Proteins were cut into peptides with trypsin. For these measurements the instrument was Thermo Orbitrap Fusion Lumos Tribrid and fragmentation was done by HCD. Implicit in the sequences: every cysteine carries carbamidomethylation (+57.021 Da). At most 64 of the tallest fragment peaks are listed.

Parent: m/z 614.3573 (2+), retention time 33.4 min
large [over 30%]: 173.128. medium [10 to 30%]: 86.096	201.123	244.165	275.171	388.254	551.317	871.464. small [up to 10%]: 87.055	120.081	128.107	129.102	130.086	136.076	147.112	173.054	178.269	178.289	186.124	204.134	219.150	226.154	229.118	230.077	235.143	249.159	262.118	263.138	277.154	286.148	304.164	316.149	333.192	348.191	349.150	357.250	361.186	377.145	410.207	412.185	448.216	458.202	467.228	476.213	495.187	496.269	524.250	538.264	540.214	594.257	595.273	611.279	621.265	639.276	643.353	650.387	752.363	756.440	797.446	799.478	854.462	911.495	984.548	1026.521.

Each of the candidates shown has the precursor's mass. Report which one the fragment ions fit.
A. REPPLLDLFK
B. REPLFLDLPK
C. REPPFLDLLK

REPLFLDLPK, listed as B.

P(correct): 99%
Ion assignments: 147.112 (y1), 244.165 (y2), 357.250 (y3), 286.148 (b2), 643.353 (b5), 756.440 (b6), 871.464 (b7), 984.548 (b8), 129.102 (y1-H2O), 130.086 (y1-NH3), 226.154 (y2-H2O), 86.096 (imm(L/I)), 120.081 (imm(F))